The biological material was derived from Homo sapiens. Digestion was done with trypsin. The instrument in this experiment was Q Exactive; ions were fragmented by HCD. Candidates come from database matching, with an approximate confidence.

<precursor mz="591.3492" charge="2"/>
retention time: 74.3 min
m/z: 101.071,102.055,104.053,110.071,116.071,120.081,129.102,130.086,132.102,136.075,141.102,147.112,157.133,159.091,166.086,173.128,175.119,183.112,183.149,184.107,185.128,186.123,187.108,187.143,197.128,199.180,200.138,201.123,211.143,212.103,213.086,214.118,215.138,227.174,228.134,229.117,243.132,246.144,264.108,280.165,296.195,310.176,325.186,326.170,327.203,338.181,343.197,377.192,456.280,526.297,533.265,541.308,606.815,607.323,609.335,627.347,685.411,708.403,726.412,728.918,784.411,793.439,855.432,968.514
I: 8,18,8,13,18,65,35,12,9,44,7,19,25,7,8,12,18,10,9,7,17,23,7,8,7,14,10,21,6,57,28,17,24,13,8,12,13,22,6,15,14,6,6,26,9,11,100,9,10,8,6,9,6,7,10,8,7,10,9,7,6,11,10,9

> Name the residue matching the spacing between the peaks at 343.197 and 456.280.
The interval measures 113.083 and matches leucine or isoleucine (L/I), residue mass 113.084.

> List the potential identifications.
VTIAQGGVLPNI, probability 0.99

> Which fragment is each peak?
343.197 [y3], 326.170 [y3-NH3], 246.144 [y2], 201.123 [b2], 214.118 [internal-GGV], 296.195 [b3-H2O], 229.117 [y2-NH3], 173.128 [a2], 456.280 [y4], 708.403 [b8-H2O], 183.112 [b2-H2O], 609.335 [b7-H2O], 726.412 [b8], 132.102 [y1], 327.203 [internal-GGVL], 627.347 [b7], 101.071 [imm. Q], 228.134 [y2-H2O], 325.186 [y3-H2O]

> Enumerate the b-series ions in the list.
b2, b7 and b8.

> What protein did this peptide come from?
Histone H2A type 1-A (H2AC1, Q96QV6), residues 101 to 112 (other genes whose proteins hold it: 12).